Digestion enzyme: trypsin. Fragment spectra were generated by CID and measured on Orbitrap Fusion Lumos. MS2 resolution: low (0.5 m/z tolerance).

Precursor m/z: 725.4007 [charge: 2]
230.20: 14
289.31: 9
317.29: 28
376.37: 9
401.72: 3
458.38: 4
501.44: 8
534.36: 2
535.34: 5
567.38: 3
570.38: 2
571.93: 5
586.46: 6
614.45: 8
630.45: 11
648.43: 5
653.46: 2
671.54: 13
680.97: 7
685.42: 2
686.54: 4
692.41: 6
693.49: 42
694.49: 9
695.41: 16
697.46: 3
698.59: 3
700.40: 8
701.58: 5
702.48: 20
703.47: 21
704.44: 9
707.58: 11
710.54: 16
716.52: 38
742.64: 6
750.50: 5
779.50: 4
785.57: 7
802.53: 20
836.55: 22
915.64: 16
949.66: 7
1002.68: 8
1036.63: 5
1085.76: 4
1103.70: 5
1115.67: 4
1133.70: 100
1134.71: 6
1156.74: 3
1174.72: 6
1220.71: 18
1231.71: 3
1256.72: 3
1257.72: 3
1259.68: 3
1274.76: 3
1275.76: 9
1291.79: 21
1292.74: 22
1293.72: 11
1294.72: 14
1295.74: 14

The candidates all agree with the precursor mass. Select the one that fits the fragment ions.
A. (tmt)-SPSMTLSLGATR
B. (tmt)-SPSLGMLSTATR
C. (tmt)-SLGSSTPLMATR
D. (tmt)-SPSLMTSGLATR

The answer is B. b and y ions matched in the spectrum: 9 for A, 18 for B, 6 for C and 11 for D.

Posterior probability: 0.99
Fragment ions:
a_1+: 289.31
b_1+: 317.29
b_3+: 501.44
y_5+: 535.34
y_11++: 567.38
a_4+: 586.46
b_4+: 614.45
y_6-H2O+: 630.45
y_6+: 648.43
b_5-H2O+: 653.46
b_5+: 671.54
prec-H2O++: 716.52
y_7+: 779.50
b_6+: 802.53
y_8+: 836.55
b_7+: 915.64
y_9+: 949.66
b_8+: 1002.68
y_10+: 1036.63
b_9-H2O+: 1085.76
b_9+: 1103.70
y_11-H2O+: 1115.67
y_11+: 1133.70
y_11+ isotope: 1134.71
b_10-H2O+: 1156.74
b_10+: 1174.72
b_11-H2O+: 1257.72
b_11+: 1275.76